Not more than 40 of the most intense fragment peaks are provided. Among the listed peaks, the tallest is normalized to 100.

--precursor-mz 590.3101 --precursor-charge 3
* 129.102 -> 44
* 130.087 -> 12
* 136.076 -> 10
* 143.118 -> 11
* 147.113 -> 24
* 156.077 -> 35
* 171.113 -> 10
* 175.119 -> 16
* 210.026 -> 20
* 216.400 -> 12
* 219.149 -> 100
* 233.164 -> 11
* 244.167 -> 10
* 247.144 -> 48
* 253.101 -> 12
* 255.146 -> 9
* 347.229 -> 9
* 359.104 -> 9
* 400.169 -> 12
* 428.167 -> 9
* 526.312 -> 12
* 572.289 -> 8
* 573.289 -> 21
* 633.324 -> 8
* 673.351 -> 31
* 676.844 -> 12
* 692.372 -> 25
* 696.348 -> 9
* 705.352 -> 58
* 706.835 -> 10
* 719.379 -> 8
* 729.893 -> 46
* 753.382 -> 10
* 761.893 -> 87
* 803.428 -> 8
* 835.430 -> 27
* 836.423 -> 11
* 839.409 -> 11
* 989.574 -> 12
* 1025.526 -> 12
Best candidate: VFLGSM(+15.99)EAAKDKESLK (high)
Modifications: oxidation on M6 | Molecular formula: C77H129N19O26S | Calculated mass: 1767.9077 Da | Intensity explained: 67% | Cleavages seen: 8 of 15 | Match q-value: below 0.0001 | Measured neutral mass: 1767.908 Da
Annotation: y1-H2O 129.10; y1-NH3 130.09; internal LG-CO 143.12; y1 147.11; internal LG 171.11; a2 219.15; b2 247.14; y3 347.23; y11 2+ 633.32; y13-CH4SO 2+ 673.35; y12 2+ 676.84; y13-H2O 2+ 696.35; y13 2+ 705.35; y14-CH4SO 2+ 729.89; y14-NH3 2+ 753.38; y14 2+ 761.89; y15-CH4SO 2+ 803.43; y15 2+ 835.43; y9 989.57

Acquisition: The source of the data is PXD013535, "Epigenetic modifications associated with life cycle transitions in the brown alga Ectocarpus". Origin (species): Ectocarpus siliculosus. Proteolysis was carried out with trypsin. The mass spectrometer used was Q Exactive HF-X, with HCD as the fragmentation method.